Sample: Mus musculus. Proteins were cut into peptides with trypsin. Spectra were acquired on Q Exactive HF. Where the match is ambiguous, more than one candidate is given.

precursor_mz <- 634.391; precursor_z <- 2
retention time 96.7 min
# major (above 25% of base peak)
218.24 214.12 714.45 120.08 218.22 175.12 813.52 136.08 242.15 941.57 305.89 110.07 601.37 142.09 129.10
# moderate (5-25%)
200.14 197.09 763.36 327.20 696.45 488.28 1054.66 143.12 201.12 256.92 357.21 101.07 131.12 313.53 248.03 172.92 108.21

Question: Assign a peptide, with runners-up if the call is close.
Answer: VNLQVLIVVN(+0.98)R
Estimated probability: 0.98

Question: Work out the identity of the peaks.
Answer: y1 175.12 | y4 488.28 | y5 601.37 | y6 714.45 | y7 813.52 | y8 941.57 | y9 1054.66 | b2 214.12 | b3 327.20 | b2-NH3 197.09 | int. LQ 242.15 | Imm-Q 101.07

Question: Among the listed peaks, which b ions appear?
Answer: b2 and b3.